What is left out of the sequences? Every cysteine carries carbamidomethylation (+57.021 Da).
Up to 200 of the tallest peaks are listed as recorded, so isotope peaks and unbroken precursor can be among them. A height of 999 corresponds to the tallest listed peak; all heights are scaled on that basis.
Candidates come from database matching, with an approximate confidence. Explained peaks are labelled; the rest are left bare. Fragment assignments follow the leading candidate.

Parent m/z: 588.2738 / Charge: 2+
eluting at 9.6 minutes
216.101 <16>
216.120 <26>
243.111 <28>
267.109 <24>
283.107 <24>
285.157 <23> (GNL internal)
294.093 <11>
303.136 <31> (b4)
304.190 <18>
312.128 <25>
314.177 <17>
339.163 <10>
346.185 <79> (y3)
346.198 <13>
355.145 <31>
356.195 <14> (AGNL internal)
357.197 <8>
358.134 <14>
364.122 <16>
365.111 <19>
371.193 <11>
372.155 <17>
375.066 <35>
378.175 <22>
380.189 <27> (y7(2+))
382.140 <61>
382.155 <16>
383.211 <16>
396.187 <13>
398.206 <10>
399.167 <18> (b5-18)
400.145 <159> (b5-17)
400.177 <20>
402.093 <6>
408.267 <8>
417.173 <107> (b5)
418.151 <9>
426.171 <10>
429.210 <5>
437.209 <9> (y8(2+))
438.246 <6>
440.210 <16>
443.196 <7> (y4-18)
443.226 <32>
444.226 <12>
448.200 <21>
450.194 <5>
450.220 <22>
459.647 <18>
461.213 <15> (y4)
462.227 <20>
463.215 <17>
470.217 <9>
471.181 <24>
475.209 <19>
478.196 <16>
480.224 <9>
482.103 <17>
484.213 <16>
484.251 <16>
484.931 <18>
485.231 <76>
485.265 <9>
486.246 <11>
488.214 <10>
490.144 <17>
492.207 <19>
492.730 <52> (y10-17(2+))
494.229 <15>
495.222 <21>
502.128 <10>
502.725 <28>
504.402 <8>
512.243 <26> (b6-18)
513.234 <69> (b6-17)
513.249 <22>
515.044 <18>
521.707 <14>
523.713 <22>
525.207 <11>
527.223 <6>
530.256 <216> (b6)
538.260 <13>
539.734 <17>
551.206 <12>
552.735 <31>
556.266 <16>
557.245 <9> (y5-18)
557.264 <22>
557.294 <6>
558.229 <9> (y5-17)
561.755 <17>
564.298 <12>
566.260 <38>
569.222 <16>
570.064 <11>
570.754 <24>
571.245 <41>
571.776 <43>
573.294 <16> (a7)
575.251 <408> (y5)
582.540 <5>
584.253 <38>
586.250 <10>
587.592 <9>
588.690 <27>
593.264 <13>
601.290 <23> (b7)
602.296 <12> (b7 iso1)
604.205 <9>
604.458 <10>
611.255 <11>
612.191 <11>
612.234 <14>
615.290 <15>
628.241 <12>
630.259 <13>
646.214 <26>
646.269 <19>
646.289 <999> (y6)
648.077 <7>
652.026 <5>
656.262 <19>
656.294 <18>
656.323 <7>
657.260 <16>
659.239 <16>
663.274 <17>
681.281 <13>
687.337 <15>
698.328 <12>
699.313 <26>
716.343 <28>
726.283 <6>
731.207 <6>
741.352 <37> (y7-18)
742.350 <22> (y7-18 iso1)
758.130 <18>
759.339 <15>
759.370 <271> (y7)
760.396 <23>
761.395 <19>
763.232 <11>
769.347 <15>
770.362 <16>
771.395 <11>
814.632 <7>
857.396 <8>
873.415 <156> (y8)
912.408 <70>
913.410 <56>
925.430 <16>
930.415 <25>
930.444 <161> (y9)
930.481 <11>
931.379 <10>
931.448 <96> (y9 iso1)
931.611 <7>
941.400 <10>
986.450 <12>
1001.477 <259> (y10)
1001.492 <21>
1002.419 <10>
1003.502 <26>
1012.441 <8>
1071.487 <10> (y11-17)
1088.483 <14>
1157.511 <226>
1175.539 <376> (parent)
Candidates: {"SSAGNLANDNGR": 0.99}
PTMs: none; Calculated mass: 1174.5327 Da; Precursor error: +0.3 ppm; Share of listed intensity explained: 59%; Bond coverage: 8 of 11; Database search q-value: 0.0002; Taxon: Caulobacter vibrioides; Peptide ends: one end was not made by the enzyme; Residues the ladder does not order: N10-R12

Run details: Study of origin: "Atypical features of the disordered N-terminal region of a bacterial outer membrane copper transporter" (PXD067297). The sample was prepared from Caulobacter vibrioides NA1000. The sample: strain: NA1000; medium: PYE. For digestion, trypsin was used. Tandem mass spectra were obtained on timsTOF Pro.